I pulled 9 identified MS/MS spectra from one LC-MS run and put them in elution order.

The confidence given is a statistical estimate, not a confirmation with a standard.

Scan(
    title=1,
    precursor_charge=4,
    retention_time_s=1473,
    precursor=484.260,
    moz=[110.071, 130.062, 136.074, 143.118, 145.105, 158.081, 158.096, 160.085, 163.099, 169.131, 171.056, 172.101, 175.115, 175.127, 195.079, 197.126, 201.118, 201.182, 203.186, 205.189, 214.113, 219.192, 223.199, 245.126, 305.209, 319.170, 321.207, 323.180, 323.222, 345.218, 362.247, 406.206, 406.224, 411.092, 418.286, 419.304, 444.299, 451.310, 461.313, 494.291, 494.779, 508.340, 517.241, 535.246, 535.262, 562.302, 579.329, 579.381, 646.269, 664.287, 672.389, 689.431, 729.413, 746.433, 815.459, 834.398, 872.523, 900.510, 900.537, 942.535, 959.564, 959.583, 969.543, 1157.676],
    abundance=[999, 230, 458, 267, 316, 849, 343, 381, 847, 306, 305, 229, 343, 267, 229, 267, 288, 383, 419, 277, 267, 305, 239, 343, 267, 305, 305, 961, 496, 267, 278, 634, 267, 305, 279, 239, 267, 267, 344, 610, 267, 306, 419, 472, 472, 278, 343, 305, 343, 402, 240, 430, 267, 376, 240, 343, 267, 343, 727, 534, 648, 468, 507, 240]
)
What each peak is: 406.206 = y(4); 969.543 = b(7)-H2O; 535.246 = y(5); 689.431 = b(3); 517.241 = y(5)-H2O; 664.287 = y(6); 746.433 = b(4); 461.313 = b(1); 245.126 = y(2)-NH3; 579.329 = b(9)++; 646.269 = y(6)-H2O; 834.398 = y(8); 900.510 = b(6); 319.170 = y(3); 345.218 = b(3)++; 729.413 = b(4)-NH3; 872.523 = a(6); 672.389 = b(3)-NH3; 1157.676 = b(9)
Assignment: [+304.2054]-RVEGPGSLGLEESGSR
Reliability: 0.99

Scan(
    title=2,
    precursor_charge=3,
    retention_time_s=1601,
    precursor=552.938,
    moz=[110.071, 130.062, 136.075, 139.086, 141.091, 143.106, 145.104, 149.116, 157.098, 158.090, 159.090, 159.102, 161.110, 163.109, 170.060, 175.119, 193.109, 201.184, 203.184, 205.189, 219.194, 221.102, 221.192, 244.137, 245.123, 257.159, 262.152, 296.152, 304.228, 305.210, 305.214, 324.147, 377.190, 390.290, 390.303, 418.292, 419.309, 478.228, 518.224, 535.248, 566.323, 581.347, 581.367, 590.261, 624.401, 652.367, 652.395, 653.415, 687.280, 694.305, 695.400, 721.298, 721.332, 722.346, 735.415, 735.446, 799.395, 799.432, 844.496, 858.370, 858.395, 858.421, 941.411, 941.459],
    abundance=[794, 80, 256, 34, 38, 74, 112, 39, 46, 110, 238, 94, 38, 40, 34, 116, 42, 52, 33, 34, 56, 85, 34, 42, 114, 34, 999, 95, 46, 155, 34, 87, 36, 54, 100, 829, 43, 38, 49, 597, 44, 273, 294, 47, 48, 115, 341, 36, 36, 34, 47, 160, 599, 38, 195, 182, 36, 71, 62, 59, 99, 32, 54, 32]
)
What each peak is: 262.152 = y(2); 418.292 = b(1); 110.071 = imm. H; 721.332 = y(6); 535.248 = y(5); 652.395 = b(3); 581.367 = b(2); 136.075 = imm. Y; 159.090 = imm. W; 175.119 = y(1); 245.123 = y(2)-NH3; 158.090 = y(1)-NH3; 390.303 = a(1); 858.395 = y(7); 296.152 = internal HW-CO; 324.147 = internal HW; 799.432 = b(4); 518.224 = y(5)-NH3; 624.401 = a(3); 244.137 = y(2)-H2O; 478.228 = y(4); 305.214 = intact tag
Assignment: [+304.2054]-IYAM[+15.9949]HWGTDSR
Reliability: 0.99

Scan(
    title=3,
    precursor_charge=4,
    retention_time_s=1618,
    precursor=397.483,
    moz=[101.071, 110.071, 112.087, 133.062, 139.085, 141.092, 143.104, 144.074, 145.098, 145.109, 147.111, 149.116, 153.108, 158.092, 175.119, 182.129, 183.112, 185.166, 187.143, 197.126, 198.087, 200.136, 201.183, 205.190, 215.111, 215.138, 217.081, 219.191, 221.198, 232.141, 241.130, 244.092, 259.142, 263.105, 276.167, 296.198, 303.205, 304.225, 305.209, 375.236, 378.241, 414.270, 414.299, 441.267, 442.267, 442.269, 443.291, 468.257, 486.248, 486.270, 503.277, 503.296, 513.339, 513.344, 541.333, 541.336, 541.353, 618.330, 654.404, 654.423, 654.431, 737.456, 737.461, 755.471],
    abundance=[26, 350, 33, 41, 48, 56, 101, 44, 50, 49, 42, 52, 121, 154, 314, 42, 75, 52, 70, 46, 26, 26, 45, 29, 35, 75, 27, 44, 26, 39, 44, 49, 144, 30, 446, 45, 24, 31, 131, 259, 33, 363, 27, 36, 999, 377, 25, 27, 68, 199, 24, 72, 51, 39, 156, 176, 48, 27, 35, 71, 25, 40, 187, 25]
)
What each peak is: 276.167 = y(2); 442.269 = b(1); 414.270 = a(1); 110.071 = imm. H; 175.119 = y(1); 375.236 = y(3); 486.270 = y(4)-NH3; 737.461 = b(4)-H2O; 541.336 = b(2); 158.092 = y(1)-NH3; 259.142 = y(2)-NH3; 215.138 = internal LT; 503.296 = y(4); 654.423 = b(3); 187.143 = internal LT-CO; 244.092 = internal DQ; 197.126 = internal LT-H2O; 513.344 = a(2); 112.087 = imm. R-NH3; 378.241 = b(4)++; 618.330 = y(5); 217.081 = internal TD; 101.071 = imm. Q; 755.471 = b(4)
Assignment: [+304.2054]-HVLTLTDQVTR
Reliability: 0.99

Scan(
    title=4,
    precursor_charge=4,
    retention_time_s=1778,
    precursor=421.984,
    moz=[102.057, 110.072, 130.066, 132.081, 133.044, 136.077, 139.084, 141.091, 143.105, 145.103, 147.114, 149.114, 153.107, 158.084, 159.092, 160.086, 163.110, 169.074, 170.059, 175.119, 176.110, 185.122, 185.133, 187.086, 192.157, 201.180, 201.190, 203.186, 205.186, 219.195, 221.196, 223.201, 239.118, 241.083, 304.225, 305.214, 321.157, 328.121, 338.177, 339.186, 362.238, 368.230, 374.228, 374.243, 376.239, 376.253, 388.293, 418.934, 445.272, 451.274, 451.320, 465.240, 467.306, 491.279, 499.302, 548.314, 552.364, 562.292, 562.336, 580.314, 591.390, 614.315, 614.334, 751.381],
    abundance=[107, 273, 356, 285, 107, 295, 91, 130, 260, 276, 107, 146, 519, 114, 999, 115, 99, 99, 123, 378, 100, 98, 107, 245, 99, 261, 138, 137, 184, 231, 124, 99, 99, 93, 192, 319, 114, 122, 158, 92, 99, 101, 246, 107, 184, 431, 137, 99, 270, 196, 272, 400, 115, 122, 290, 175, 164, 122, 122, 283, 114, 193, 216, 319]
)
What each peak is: 465.240 = b(1); 175.119 = y(1); 751.381 = y(6); 305.214 = intact tag; 499.302 = y(4); 110.072 = imm. H; 614.334 = y(5); 133.044 = imm. C(cam); 368.230 = y(3)-NH3
Assignment: [+304.2054]-C[+57.0215]LALATHDNPLR
Reliability: 0.90

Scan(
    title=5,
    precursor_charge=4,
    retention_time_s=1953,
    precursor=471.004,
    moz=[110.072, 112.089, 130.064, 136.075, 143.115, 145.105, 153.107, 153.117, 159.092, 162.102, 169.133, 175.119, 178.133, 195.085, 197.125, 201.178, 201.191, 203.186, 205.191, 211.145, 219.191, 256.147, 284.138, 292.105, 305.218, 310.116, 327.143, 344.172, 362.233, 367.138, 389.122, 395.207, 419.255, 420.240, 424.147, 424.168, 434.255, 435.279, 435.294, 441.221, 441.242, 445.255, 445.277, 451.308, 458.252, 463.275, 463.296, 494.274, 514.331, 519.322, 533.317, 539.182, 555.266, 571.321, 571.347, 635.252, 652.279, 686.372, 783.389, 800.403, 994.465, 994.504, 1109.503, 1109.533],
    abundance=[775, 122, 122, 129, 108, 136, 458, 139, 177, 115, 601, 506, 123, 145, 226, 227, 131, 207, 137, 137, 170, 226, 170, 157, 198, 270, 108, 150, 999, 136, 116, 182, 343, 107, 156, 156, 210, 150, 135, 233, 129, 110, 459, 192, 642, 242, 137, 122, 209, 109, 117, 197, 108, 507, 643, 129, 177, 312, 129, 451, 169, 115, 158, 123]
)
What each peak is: 362.233 = b(1); 110.072 = imm. H; 458.252 = y(3); 175.119 = y(1); 445.277 = b(2)-H2O; 800.403 = y(6); 686.372 = y(5); 310.116 = internal DGH; 463.275 = b(2); 441.221 = y(11)+++; 159.092 = imm. W; 1109.503 = y(9); 344.172 = y(2)-NH3; 367.138 = internal HND; 435.294 = a(2); 783.389 = y(6)-NH3; 994.504 = y(8); 555.266 = y(9)++
Assignment: [+304.2054]-GTPVIDGHNDLPWR
Reliability: 0.99

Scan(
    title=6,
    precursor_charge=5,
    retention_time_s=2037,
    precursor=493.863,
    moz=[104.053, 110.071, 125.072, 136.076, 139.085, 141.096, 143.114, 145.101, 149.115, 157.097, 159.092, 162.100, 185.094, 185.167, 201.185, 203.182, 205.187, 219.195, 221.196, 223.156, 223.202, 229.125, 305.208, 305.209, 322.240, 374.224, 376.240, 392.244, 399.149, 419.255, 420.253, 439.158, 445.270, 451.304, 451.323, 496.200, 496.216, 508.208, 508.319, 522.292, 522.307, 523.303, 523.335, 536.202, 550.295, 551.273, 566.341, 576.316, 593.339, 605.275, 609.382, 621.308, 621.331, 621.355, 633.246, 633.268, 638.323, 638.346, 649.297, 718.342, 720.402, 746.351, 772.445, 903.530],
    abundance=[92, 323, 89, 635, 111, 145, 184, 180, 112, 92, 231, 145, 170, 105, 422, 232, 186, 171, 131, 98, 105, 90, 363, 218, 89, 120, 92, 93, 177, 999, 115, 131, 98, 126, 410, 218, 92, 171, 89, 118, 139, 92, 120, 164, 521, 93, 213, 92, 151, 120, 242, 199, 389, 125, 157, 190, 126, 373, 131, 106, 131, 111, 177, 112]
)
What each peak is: 419.255 = b(1); 136.076 = imm. Y; 550.295 = b(2); 451.323 = y(1); 621.331 = b(3); 110.071 = imm. H; 609.382 = y(3); 496.200 = internal PPDAD; 399.149 = internal PDAD; 772.445 = y(4); 593.339 = a(3); 522.307 = a(2); 439.158 = internal DADH; 649.297 = internal PDADHL; 720.402 = b(4); 104.053 = imm. M
Assignment: [+304.2054]-NMAVLDPPDADHLYSAK[+304.2054]
Reliability: 0.90

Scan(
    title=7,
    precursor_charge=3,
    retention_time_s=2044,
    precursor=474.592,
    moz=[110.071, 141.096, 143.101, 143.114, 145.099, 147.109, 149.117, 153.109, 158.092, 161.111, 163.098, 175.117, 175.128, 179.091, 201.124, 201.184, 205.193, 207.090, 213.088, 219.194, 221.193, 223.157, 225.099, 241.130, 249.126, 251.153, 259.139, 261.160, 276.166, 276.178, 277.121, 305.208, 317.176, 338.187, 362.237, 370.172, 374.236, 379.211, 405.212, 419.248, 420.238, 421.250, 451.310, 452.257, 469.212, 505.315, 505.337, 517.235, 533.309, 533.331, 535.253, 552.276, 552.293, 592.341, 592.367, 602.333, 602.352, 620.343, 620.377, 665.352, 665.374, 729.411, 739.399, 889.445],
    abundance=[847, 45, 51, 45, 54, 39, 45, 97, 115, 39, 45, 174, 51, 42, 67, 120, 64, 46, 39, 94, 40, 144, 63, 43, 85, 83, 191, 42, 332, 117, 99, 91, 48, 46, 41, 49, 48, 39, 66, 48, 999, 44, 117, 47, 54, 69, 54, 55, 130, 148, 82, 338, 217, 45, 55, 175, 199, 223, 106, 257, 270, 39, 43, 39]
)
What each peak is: 420.238 = b(1); 110.071 = imm. H; 552.276 = y(4); 276.166 = y(2); 665.352 = y(5); 620.343 = b(3); 602.352 = b(3)-H2O; 259.139 = y(2)-NH3; 175.117 = y(1); 533.331 = b(2); 158.092 = y(1)-NH3; 535.253 = y(4)-NH3; 201.124 = internal LS; 405.212 = y(3); 225.099 = internal SH; 592.367 = a(3); 505.337 = a(2); 739.399 = b(4)-H2O; 261.160 = internal IF; 379.211 = b(4)++; 889.445 = y(7)
Assignment: [+304.2054]-DLSHIFETR
Reliability: 0.99

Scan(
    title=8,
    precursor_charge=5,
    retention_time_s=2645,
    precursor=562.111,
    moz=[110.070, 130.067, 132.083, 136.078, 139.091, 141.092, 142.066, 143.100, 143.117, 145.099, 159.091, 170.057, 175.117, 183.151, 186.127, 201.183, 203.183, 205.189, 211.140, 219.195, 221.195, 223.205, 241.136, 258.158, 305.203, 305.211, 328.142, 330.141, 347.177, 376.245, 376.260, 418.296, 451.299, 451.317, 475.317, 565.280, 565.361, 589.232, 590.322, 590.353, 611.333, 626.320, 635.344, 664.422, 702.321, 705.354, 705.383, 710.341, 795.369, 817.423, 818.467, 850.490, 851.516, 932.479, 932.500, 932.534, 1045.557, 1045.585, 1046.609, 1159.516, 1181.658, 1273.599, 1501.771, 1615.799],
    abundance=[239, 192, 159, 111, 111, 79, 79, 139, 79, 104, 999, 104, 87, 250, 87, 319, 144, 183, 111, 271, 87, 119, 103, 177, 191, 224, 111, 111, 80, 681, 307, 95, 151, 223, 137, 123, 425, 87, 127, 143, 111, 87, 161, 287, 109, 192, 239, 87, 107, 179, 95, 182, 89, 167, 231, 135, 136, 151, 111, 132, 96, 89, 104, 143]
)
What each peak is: 159.091 = imm. W; 376.245 = b(1); 565.361 = y(2); 664.422 = y(3); 110.070 = imm. H; 705.383 = b(4); 932.500 = b(6); 305.211 = intact tag; 451.317 = y(1); 817.423 = b(12)++; 635.344 = b(9)++; 1045.585 = b(7); 590.353 = b(3); 1615.799 = b(12)-H2O; 475.317 = b(2); 136.078 = imm. Y; 1501.771 = b(11)-H2O; 818.467 = b(5)
Assignment: [+304.2054]-AVDDLNLHSYSNLPIWVNK[+304.2054]
Reliability: 0.99

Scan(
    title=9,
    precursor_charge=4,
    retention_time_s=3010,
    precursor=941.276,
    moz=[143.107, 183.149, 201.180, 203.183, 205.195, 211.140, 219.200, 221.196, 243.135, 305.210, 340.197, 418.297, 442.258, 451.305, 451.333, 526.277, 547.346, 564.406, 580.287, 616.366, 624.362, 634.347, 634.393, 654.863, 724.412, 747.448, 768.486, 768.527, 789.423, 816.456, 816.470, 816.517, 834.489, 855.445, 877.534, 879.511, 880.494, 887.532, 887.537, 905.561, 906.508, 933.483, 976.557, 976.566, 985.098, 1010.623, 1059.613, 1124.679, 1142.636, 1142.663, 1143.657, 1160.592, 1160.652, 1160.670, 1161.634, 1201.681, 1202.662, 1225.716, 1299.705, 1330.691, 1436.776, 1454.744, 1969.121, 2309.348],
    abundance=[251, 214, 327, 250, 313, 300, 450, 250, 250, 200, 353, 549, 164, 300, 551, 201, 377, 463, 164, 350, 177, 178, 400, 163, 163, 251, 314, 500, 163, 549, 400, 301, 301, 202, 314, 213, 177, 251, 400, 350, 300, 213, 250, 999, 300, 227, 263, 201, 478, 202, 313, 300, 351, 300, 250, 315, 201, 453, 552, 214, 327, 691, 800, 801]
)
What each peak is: 976.566 = b(7); 1969.121 = y(12); 1454.744 = b(11); 418.297 = b(1); 564.406 = y(2); 1225.716 = y(8); 816.470 = b(5)-H2O; 547.346 = b(2); 1160.652 = b(9)-H2O; 616.366 = b(3)-H2O; 1436.776 = b(11)-H2O; 768.486 = y(4); 834.489 = b(5); 985.098 = y(12)++; 1059.613 = b(8)-H2O; 747.448 = b(4); 879.511 = y(5)-NH3; 1124.679 = y(7); 1202.662 = b(17)-H2O++
Assignment: [+304.2054]-LESLSAATTFEPLEPVK[+304.2054]DTDIQGFLK[+304.2054]
Reliability: 0.90

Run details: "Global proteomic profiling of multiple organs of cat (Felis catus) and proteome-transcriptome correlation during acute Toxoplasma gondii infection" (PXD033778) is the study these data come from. This one is from Felis catus. Sample details: time: 7 days post-infection. Digestion was done with trypsin. The spectra were recorded on TripleTOF 5600.